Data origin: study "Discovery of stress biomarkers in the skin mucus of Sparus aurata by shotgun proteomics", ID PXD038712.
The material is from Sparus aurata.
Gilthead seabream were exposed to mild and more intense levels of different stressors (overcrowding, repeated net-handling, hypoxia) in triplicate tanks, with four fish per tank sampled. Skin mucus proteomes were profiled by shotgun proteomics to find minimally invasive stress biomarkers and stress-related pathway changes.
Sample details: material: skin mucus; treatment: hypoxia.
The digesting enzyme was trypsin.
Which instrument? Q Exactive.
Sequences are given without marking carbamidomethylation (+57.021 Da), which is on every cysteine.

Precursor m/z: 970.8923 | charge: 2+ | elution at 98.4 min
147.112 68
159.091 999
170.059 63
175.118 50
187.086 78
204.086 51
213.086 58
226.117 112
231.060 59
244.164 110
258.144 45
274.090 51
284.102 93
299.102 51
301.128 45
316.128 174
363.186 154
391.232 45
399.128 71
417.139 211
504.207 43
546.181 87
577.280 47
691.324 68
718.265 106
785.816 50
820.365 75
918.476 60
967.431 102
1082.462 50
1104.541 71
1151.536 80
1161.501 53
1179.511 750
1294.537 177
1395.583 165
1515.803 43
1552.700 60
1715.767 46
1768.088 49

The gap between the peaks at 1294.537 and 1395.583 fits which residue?
Observed 101.046, residue mass 101.048, matched to threonine (T).

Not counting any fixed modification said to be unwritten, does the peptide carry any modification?
None to report.

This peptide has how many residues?
It has 16 residues.

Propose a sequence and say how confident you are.
DDWETDPDFENDVSEK, almost certain

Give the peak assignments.
ion	m/z
y1	147.112
Imm-W	159.091
int. DP	213.086
b2	231.060
y2-H2O	258.144
int. WE	316.128
y3	363.186
b3-H2O	399.128
b3	417.139
b4	546.181
y5	577.280
y6	691.324
int. PDFEND	718.265
y7	820.365
y8	967.431
y9	1082.462
y10-H2O	1161.501
y10	1179.511
y11	1294.537
y12	1395.583

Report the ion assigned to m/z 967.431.
The annotation at m/z 967.431 is y8, which stands for the last 8 residues (FENDVSEK), charge 1+.

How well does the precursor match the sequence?
The theoretical m/z is 970.8871, which gives an error of +5.4 ppm.

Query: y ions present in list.
y1, y3, y5, y6, y7, y8, y9, y10, y11 and y12.